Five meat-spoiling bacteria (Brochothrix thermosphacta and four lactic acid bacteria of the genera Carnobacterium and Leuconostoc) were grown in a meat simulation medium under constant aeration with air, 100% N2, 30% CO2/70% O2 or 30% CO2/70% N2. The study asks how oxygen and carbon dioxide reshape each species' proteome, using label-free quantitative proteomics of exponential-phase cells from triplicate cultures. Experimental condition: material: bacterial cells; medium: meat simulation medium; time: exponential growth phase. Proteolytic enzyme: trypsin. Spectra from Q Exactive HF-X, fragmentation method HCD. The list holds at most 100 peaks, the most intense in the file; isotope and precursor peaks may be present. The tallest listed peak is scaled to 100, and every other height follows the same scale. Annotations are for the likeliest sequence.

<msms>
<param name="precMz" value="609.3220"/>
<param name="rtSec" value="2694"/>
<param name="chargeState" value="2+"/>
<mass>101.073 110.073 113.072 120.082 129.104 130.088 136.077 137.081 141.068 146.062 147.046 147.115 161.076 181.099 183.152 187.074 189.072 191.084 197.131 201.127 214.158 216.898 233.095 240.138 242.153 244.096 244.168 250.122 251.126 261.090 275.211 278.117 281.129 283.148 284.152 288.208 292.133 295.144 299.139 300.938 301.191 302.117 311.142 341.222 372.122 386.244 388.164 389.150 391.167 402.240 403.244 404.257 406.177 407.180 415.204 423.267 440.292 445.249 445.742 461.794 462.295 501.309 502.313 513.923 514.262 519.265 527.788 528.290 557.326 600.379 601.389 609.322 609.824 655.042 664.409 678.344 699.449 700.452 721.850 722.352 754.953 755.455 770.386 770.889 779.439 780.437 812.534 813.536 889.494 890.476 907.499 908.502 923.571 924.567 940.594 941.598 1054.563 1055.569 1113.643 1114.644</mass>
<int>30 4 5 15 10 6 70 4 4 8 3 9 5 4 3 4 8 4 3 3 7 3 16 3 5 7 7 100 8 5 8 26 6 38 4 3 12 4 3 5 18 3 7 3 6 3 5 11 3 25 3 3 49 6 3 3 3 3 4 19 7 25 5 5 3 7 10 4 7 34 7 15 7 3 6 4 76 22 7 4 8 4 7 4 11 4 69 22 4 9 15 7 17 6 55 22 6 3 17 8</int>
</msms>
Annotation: 147.12 y1 +K, 275.21 y2 +K, 404.26 y3 +E, 664.41 y5 +FL, 779.44 y6 +D, 907.50 y7 +Q, 1054.56 y8 +F, 527.79 y8^2, 311.14 b2 +YF, 129.10 y1-H2O, 130.09 y1-NH3, 386.24 y3-H2O, 889.49 y7-H2O, 890.48 y7-NH3, 445.25 y7-H2O^2, 445.74 y7-NH3^2, 283.15 a2, 609.32 precursor^2, 391.17 internal FQD, 101.07 Q immonium, 120.08 F immonium, 136.08 Y immonium, 137.08 Y immonium isotope, 284.15 a2 isotope, 528.29 y8^2 isotope, 609.82 precursor^2 isotope, 780.44 y6 isotope, 908.50 y7 isotope, 1055.57 y8 isotope
Best hit: YFQDFLEKK
Probability: 99%
Chemical formula: C59H84N12O16; Intensity explained: 26%; Neutral mass: 1216.629 Da; Residues the ladder does not order: F5-L6
Probably co-isolated: NYQIVVVTGPK, charge 2, m/z 609.36; its peaks: 244.17 y2, 278.12 b2, 301.19 y3, 402.24 y4, 406.18 b3, 501.31 y5, 519.27 b4, 600.38 y6, 699.45 y7, 812.53 y8, 940.59 y9